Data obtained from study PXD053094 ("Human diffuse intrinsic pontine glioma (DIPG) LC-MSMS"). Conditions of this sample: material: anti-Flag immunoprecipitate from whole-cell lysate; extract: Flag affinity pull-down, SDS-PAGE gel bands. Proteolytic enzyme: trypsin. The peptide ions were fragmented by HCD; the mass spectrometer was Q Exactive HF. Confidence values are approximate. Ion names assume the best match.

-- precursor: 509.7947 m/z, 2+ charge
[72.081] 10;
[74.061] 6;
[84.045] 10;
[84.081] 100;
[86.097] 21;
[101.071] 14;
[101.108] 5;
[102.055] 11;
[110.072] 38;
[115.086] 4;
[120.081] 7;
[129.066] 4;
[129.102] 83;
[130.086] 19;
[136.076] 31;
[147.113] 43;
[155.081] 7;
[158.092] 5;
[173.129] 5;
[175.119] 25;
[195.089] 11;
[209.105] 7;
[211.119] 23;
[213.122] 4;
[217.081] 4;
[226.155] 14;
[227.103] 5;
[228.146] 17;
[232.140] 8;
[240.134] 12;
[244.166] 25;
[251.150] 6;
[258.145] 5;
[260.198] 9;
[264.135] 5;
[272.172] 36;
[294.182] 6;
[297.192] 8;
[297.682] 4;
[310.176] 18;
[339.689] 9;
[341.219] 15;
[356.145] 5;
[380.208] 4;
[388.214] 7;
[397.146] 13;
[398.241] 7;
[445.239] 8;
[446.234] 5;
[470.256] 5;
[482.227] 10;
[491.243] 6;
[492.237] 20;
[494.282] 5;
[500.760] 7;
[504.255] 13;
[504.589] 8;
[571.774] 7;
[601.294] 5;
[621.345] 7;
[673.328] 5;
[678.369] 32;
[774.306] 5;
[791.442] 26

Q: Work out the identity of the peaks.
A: 84.081 = Imm-K-NH3, 129.102 = y1-H2O, 147.113 = y1, 678.369 = b7, 791.442 = y8, 244.166 = y2, 211.119 = b2-NH3, 130.086 = y1-NH3, 228.146 = b2, 341.219 = y3, 101.071 = Imm-Q, 226.155 = y2-H2O, 84.045 = Imm-Q-NH3, 339.689 = b7²⁺, 621.345 = b6, 388.214 = b8²⁺, 398.241 = y4, 101.108 = Imm-K

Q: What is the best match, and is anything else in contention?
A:
* ARPPAQGPPK - 99%

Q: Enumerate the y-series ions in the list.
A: y1, y2, y3, y4 and y8.

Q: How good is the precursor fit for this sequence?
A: The error is +2.8 ppm relative to the theoretical m/z of 509.7933.